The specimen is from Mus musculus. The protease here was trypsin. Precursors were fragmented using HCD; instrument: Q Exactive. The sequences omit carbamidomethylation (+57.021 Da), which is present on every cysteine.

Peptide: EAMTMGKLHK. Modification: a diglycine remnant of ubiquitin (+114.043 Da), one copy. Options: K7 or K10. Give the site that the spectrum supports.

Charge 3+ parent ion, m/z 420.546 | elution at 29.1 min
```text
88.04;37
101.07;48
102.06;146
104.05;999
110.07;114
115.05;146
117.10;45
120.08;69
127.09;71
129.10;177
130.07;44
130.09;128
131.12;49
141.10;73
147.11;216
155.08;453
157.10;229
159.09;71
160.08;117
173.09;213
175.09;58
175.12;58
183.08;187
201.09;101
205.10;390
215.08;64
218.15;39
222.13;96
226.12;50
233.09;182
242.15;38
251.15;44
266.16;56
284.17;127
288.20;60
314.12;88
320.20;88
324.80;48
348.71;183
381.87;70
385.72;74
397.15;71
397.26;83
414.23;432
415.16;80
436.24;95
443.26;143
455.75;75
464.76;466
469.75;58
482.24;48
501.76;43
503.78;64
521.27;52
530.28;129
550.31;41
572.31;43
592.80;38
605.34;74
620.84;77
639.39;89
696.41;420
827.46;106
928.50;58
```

The modified residue is K7: EAMTMGK(+114.04)LHK. Compatible with y1 at 147.11, y2 at 284.17 and y3 at 397.26: K7. Not compatible: K10.

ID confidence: very high, 99%
Labelled peaks: immonium M = 104.05, y7^2+ = 464.76, y6^2+ = 414.23, y5 = 696.41, int(MT-CO) = 205.10, y1 = 147.11, a2 = 173.09, b2-H2O = 183.08, y5^2+ = 348.71, int(MT) = 233.09, y1-H2O = 129.10, a1 = 102.06, y8^2+ = 530.28, y1-NH3 = 130.09, y2 = 284.17, immonium H = 110.07, y6 = 827.46, b2 = 201.09, y4 = 639.39, y4^2+ = 320.20, b3-H2O = 314.12, y3 = 397.26, b4-H2O = 415.16, y7-H2O^2+ = 455.75, int(MT-H2O) = 215.08, y7 = 928.50, y2-H2O = 266.16, y8-H2O^2+ = 521.27, int(LH) = 251.15, int(GK(+114.04)LH) = 550.31